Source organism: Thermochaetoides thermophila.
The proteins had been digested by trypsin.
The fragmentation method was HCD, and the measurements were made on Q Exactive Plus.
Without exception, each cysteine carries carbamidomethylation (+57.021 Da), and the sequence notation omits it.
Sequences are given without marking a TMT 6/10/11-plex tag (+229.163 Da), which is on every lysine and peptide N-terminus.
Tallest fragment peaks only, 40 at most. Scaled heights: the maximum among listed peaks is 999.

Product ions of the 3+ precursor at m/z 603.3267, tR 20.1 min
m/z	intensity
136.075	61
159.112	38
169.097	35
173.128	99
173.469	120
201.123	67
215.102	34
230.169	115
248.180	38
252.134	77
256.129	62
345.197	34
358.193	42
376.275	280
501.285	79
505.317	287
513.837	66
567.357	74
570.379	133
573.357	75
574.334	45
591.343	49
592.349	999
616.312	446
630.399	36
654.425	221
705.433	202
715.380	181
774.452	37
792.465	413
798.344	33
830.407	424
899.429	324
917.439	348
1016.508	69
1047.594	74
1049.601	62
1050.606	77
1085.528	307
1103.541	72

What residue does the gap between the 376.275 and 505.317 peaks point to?
Spacing 129.042 -> glutamate (E), residue mass 129.043.

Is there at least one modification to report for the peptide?
Modifications to report: none.

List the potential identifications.
1. DGVDVDSVSISEK [near certain]

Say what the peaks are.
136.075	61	n/a
159.112	38	n/a
169.097	35	n/a
173.128	99	internal SI-28
173.469	120	n/a
201.123	67	internal SI
215.102	34	internal VD
230.169	115	cleaved tag
248.180	38	n/a
252.134	77	n/a
256.129	62	n/a
345.197	34	b(1)
358.193	42	n/a
376.275	280	y(1)
501.285	79	b(3)
505.317	287	y(2)
513.837	66	n/a
567.357	74	n/a
570.379	133	n/a
573.357	75	n/a
574.334	45	y(3)-18
591.343	49	n/a
592.349	999	y(3)
616.312	446	b(4)
630.399	36	n/a
654.425	221	n/a
705.433	202	y(4)
715.380	181	b(5)
774.452	37	y(5)-18
792.465	413	y(5)
798.344	33	n/a
830.407	424	b(6)
899.429	324	b(7)-18
917.439	348	b(7)
1016.508	69	b(8)
1047.594	74	n/a
1049.601	62	n/a
1050.606	77	n/a
1085.528	307	b(9)-18
1103.541	72	b(9)

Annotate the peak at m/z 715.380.
The peak at m/z 715.380 is b(5): the first 5 residues (DGVDV), charge 1+.